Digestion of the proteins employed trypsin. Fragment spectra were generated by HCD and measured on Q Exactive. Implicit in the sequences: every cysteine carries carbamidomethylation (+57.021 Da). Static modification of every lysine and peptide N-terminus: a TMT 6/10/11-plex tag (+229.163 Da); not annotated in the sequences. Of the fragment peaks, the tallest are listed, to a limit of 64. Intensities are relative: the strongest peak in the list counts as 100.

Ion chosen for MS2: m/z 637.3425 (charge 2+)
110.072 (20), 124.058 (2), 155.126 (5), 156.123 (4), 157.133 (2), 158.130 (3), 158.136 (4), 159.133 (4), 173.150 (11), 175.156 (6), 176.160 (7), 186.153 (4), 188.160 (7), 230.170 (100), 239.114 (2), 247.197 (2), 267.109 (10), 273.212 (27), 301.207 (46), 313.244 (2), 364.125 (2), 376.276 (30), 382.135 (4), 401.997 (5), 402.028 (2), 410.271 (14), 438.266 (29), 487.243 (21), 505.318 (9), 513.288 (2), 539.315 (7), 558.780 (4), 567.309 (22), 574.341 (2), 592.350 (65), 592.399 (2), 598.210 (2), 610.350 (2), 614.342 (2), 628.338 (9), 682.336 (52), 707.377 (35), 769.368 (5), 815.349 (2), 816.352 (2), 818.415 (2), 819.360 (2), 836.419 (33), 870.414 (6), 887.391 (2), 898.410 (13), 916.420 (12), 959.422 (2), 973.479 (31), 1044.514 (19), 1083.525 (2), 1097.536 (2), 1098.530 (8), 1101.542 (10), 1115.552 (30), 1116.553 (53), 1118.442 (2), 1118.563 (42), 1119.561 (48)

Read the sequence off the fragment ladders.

Precursor record: m/z 637.3425 | charge 2+ | neutral mass 1272.670 Da.

y ladder, read from the C-terminal end, beginning with water plus a proton (19.018):
y1 376.276: +357.258 = K(+229.16)
y2 505.318: +129.042 = E
y3 592.350: +87.032 = S
y4 707.377: +115.027 = D
y5 836.419: +129.042 = E
y6 973.479: +137.060 = H
From the end of the y ladder to the whole peptide (MH+): 300.20 = A with the terminal +229.16

b series, read from the N-terminus, starting from a proton (1.007):
b1 301.207: +300.200 = A with the terminal +229.16
b2 438.266: +137.059 = H
b3 567.309: +129.043 = E
b4 682.336: +115.027 = D
b5 769.368: +87.032 = S
b6 898.410: +129.042 = E
Subtracting water and the last b ion from MH+: 357.26 = K(+229.16)

matched_peptide = AHEDSEK; calculated_mass = 1272.672 Da.

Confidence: 99%
Marked peaks:
110.07 → immonium H
230.17 → intact tag
239.11 → internal-HE-CO
267.11 → internal-HE
273.21 → a1
301.21 → b1
364.13 → internal-HED-H2O
376.28 → y1
382.14 → internal-HED
410.27 → a2
438.27 → b2
487.24 → y6++
505.32 → y2
539.32 → a3
567.31 → b3
574.34 → y3-H2O
592.35 → y3
628.34 → precursor-H2O++
682.34 → b4
707.38 → y4
769.37 → b5
818.42 → y5-H2O
836.42 → y5
870.41 → a6
898.41 → b6
973.48 → y6